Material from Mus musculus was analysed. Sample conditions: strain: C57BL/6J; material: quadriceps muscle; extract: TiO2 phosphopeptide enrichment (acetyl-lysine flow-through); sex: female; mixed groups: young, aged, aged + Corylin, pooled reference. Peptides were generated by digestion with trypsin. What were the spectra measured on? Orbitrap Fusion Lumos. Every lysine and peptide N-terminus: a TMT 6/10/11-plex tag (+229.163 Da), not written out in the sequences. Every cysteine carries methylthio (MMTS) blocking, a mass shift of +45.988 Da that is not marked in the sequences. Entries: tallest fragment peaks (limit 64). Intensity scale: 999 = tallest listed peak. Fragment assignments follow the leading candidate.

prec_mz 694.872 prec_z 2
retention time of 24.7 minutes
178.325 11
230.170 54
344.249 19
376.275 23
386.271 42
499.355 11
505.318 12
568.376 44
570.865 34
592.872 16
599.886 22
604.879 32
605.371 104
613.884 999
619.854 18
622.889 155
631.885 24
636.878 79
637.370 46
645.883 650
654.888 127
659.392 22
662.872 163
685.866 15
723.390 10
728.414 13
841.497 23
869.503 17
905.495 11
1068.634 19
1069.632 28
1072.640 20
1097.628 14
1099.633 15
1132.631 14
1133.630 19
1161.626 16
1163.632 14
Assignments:
376.275  y1+
505.318  y2+
723.390  y4+
386.271  b1+
499.355  b2+
659.392  y4-CH4SO+
905.495  y6-H3PO4+
568.376  b3-H3PO4+
645.883  precursor-H3PO4++
662.872  precursor-CH4SO++
685.866  precursor-H2O++
230.170  intact tag
Proposed peptide: RLS[+79.9663]AM[+15.9949]EK, 99%
Molecular formula: C50[13C]8H104N13[15N]2O19PS
Calculated monoisotopic mass: 1387.7300 Da
Bond coverage: 5 of 6
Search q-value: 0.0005
Source protein: Myelin protein P0 (Mpz, P27573)
Location: 193-199
Taxon: Mus musculus
Observed mass: 1387.729 Da
Order not fixed by the main ion series: A4-M5